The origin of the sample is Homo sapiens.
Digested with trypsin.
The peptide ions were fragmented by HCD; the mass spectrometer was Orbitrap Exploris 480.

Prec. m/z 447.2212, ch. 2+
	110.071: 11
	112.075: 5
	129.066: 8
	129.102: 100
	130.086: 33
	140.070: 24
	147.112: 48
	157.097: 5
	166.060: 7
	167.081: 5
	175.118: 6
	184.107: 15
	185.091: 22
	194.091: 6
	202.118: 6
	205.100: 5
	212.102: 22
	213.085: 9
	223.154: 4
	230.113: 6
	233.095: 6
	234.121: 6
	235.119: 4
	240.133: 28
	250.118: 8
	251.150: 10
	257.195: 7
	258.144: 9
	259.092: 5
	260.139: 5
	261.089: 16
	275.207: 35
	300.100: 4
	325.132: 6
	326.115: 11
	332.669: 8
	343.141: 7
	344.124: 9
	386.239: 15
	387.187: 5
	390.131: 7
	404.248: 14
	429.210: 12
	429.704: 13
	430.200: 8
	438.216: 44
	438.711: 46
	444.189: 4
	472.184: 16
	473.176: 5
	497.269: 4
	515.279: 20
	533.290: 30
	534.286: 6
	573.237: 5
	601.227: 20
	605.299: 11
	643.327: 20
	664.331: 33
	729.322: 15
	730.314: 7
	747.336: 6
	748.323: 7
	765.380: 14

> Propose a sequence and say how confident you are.
QTMEEKK (0.99)

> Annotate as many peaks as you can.
mz,ion
129.102,y1-H2O+
130.086,y1-NH3+
147.112,y1+
202.118,a2+
205.100,TM-CO internal
212.102,b2-H2O+
213.085,b2-NH3+
230.113,b2+
233.095,TM internal
257.195,y2-H2O+
258.144,y4-H2O++
259.092,EE internal
261.089,ME internal
275.207,y2+
332.669,y5++
343.141,b3-H2O+
344.124,b3-NH3+
386.239,y3-H2O+
387.187,EEK internal
390.131,MEE internal
404.248,y3+
438.216,prec-H2O++
438.711,prec-NH3++
472.184,b4-H2O+
515.279,y4-H2O+
533.290,y4+
601.227,b5-H2O+
664.331,y5+
729.322,b6-H2O+
747.336,b6+
765.380,y6+

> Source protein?
Large ribosomal subunit protein uL3 (RPL3, P39023), residues 380 to 386; number of other genes with the same peptide: 1.